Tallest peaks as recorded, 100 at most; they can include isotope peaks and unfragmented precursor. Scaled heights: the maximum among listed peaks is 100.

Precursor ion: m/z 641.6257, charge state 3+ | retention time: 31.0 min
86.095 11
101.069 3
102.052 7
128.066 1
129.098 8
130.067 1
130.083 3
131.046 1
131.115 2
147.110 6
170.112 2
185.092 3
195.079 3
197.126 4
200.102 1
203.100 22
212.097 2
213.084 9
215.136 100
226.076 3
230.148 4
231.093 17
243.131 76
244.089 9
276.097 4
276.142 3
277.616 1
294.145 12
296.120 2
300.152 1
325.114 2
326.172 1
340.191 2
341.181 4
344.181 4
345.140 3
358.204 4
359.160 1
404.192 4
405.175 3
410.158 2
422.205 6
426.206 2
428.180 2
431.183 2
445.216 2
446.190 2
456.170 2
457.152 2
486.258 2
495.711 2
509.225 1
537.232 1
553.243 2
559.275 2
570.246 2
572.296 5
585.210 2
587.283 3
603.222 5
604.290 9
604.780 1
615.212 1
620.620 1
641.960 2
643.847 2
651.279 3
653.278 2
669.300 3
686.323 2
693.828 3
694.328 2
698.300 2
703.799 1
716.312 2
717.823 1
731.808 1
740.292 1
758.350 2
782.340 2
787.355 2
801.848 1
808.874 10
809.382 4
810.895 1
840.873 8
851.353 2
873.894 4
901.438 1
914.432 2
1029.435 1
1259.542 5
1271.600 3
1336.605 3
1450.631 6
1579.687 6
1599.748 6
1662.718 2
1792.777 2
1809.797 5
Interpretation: LESENETLRAENDQM[Oxidation]K, 0.99
Chemical formula: C76H127N23O33S
Error: -7.0 ppm
Bonds covered: 9 of 15
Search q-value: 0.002
Measured neutral mass: 1921.855 Da
Identified fragments:
- 147.110: y1
- 294.145: y2
- 422.205: y3
- 537.232: y4
- 651.279: y5
- 851.353: y7
- 840.873: y14++
- 1809.797: y15
- 243.131: b2
- 572.296: b10++
- 693.828: b12++
- 230.148: y2-CH4SO
- 404.192: y3-H2O
- 405.175: y3-NH3
- 787.355: y7-CH4SO
- 495.711: y8-NH3++
- 1662.718: y14-H2O
- 808.874: y14-CH4SO++
- 1792.777: y15-NH3
- 215.136: a2
- 326.172: int. ETL-H2O
- 344.181: int. ETL
- 345.140: int. NET
- 86.095: immonium L/I
- 694.328: b12++ isotope
- 809.382: y14-CH4SO++ isotope

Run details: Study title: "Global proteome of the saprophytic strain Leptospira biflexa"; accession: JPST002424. Experimental condition: organism: Leptospira biflexa; strain: serovar Patoc strain Patoc 1 (Paris); fraction: gel section 7. The digest was prepared with trypsin. Acquisition was done on Q Exactive.